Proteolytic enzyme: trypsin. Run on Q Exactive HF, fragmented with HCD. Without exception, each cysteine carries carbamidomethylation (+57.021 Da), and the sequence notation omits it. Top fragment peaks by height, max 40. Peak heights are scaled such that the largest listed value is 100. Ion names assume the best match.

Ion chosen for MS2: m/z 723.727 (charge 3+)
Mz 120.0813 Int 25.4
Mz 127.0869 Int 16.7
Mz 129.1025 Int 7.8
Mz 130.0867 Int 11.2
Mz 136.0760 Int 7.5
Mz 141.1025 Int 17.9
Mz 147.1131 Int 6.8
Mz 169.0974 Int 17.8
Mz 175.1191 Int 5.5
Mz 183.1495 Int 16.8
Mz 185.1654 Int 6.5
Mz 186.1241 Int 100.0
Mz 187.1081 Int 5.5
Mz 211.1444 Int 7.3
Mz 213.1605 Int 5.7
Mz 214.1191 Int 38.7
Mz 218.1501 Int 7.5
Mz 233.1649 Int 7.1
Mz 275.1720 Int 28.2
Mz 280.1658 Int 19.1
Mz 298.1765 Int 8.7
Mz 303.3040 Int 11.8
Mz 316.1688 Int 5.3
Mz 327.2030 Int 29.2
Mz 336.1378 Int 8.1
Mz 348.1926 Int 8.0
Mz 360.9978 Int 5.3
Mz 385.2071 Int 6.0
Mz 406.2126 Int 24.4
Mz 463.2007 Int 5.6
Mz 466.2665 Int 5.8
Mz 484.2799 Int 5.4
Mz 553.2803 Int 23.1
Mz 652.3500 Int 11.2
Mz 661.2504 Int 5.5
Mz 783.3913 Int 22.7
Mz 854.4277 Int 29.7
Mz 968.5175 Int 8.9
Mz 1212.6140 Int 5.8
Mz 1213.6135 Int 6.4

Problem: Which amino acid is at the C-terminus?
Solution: Lysine, written K.

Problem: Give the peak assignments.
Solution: 147.1131 [y1]; 218.1501 [y2]; 275.1720 [y3]; 406.2126 [y4]; 553.2803 [y5]; 652.3500 [y6]; 783.3913 [y7]; 854.4277 [y8]; 1212.6140 [y12]; 214.1191 [b2]; 327.2030 [b3]; 129.1025 [y1-H2O]; 130.0867 [y1-NH3]; 186.1241 [a2]; 169.0974 [int. SV-H2O]; 183.1495 [int. PI-CO]; 185.1654 [int. VL-CO]; 187.1081 [int. SV]; 211.1444 [int. PI]; 213.1605 [int. VL]; 280.1658 [int. SPI-H2O]; 298.1765 [int. SPI]; 316.1688 [int. LAM]; 336.1378 [int. FMG]; 348.1926 [int. LFS]; 385.2071 [int. SPIS]; 484.2799 [int. PISVS]; 120.0813 [F immonium]; 1213.6135 [y12 13C]

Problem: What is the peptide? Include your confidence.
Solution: NVLFSPISVSSALAMVFMGAK
Certainty: 90%

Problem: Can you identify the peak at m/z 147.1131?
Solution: The peak at m/z 147.1131 is y1: the last residue (K), charge 1+.

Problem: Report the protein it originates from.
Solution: NK13 (Serpinb6b, O08804), residues 26 to 46.

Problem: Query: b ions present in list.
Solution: b2 and b3.